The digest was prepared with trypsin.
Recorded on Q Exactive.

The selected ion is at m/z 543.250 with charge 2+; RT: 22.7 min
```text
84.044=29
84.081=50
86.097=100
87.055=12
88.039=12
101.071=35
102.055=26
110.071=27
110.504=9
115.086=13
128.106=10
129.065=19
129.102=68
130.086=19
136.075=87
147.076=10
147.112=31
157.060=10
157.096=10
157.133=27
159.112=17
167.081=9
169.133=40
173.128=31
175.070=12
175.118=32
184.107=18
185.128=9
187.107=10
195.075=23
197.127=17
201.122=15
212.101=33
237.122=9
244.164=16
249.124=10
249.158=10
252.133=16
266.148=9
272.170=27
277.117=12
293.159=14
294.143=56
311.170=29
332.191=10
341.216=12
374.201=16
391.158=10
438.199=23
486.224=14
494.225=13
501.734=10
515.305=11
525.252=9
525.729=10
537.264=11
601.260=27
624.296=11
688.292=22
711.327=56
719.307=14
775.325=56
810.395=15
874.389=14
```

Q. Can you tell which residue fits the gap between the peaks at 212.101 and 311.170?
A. That is a gap of 99.069, so it matches valine (V) (residue mass 99.068).

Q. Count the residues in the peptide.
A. A total of 10 residues.

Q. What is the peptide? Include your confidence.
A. NPVSSYSGM[Oxidation]K
Assignment confidence: 99%
Competing matches: n/a

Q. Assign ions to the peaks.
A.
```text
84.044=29 [none]
84.081=50 [imm. K-17]
86.097=100 [none]
87.055=12 [a1]
88.039=12 [none]
101.071=35 [none]
102.055=26 [none]
110.071=27 [none]
110.504=9 [none]
115.086=13 [none]
128.106=10 [none]
129.065=19 [none]
129.102=68 [y1-18]
130.086=19 [y1-17]
136.075=87 [imm. Y]
147.076=10 [none]
147.112=31 [y1]
157.060=10 [none]
157.096=10 [none]
157.133=27 [none]
159.112=17 [none]
167.081=9 [none]
169.133=40 [none]
173.128=31 [none]
175.070=12 [none]
175.118=32 [none]
184.107=18 [a2]
185.128=9 [none]
187.107=10 [none]
195.075=23 [b2-17]
197.127=17 [none]
201.122=15 [none]
212.101=33 [b2]
237.122=9 [none]
244.164=16 [none]
249.124=10 [none]
249.158=10 [none]
252.133=16 [none]
266.148=9 [none]
272.170=27 [none]
277.117=12 [y2-17]
293.159=14 [b3-18]
294.143=56 [y2]
311.170=29 [b3]
332.191=10 [none]
341.216=12 [none]
374.201=16 [y4-64]
391.158=10 [none]
438.199=23 [y4]
486.224=14 [y9(2+)]
494.225=13 [none]
501.734=10 [none]
515.305=11 [none]
525.252=9 [none]
525.729=10 [none]
537.264=11 [y5-64]
601.260=27 [y5]
624.296=11 [y6-64]
688.292=22 [y6]
711.327=56 [y7-64]
719.307=14 [none]
775.325=56 [y7]
810.395=15 [y8-64]
874.389=14 [y8]
```

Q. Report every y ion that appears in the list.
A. y1, y2, y4, y5, y6, y7, y8 and y9.